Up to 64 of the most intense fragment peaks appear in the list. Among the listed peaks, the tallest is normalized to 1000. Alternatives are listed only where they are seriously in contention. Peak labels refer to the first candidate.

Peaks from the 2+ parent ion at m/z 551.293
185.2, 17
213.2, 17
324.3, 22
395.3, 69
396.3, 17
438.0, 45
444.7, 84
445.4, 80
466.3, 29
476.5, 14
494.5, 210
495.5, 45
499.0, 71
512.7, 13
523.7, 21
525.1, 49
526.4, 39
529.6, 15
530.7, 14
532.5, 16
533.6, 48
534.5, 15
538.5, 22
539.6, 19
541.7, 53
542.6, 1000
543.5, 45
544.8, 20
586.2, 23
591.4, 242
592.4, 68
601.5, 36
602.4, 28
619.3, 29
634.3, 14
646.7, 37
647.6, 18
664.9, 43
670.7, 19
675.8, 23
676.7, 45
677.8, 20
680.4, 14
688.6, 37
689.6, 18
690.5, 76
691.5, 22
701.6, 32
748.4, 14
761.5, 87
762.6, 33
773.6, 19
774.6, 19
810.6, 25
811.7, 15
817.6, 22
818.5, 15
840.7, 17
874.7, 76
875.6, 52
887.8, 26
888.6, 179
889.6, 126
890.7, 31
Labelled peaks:
591.4	y(5)
690.5	y(6) +V
761.5	y(7) +A
874.7	y(8) +I
324.3	b(3)-NH3
395.3	b(4)-NH3
494.5	b(5)-NH3
542.6	parent-H2O++
396.3	b(4)-NH3 iso1
495.5	b(5)-NH3 iso1
592.4	y(5) iso1
691.5	y(6) iso1
762.6	y(7) iso1
875.6	y(8) iso1
Sequence: QVIAVDVDDK - 99%
Calculated mass: 1100.5714 Da
Share of listed intensity explained: 54%
Measured neutral mass: 1100.571 Da
Residues the ladder does not order: Q1-V2, D6-K10

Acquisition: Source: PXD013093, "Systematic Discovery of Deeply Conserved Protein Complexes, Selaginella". Sample from Selaginella moellendorffii. Experimental condition: run type: fraction series; material: green tissue; extract: native protein extract, size exclusion chromatography; fraction: SEC fraction 26. Protein digestion was performed with trypsin. The instrument in this experiment was Orbitrap Fusion Lumos. Fragments were measured at unit resolution, so match them within 0.5 m/z.